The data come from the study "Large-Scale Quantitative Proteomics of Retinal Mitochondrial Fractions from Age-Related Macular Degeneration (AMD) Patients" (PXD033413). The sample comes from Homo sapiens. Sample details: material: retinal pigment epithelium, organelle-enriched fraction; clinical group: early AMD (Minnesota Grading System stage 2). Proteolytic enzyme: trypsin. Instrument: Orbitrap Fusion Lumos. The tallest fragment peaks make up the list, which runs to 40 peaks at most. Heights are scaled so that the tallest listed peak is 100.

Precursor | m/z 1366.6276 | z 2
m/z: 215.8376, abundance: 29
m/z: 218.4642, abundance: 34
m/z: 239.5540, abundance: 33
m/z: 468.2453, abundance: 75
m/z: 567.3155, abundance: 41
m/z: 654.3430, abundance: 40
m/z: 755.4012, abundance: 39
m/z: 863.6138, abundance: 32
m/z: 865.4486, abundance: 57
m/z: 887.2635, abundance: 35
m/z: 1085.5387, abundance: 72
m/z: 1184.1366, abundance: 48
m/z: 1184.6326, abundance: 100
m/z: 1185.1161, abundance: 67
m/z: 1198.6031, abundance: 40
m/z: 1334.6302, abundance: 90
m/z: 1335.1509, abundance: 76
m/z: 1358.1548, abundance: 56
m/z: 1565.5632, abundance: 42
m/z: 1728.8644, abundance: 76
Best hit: ADQELM(ox)TYSHDNIIC(cam)GITSVSFSK
Certainty: strong
Not ruled out: nothing close
Share of listed intensity explained: 37%; Backbone bonds with an ion: 6 of 23; Protein match: Guanine nucleotide-binding protein G(I)/G(S)/G(T) subunit beta-1 (GNB1, P62873)
Fragment ions:
m/z: 215.8376, abundance: 29, annotation: unassigned
m/z: 218.4642, abundance: 34, annotation: unassigned
m/z: 239.5540, abundance: 33, annotation: unassigned
m/z: 468.2453, abundance: 75, annotation: y4
m/z: 567.3155, abundance: 41, annotation: y5
m/z: 654.3430, abundance: 40, annotation: y6
m/z: 755.4012, abundance: 39, annotation: y7
m/z: 863.6138, abundance: 32, annotation: unassigned
m/z: 865.4486, abundance: 57, annotation: unassigned
m/z: 887.2635, abundance: 35, annotation: unassigned
m/z: 1085.5387, abundance: 72, annotation: y10
m/z: 1184.1366, abundance: 48, annotation: unassigned
m/z: 1184.6326, abundance: 100, annotation: unassigned
m/z: 1185.1161, abundance: 67, annotation: unassigned
m/z: 1198.6031, abundance: 40, annotation: y11
m/z: 1334.6302, abundance: 90, annotation: parent-CH4SO^2
m/z: 1335.1509, abundance: 76, annotation: unassigned
m/z: 1358.1548, abundance: 56, annotation: unassigned
m/z: 1565.5632, abundance: 42, annotation: unassigned
m/z: 1728.8644, abundance: 76, annotation: unassigned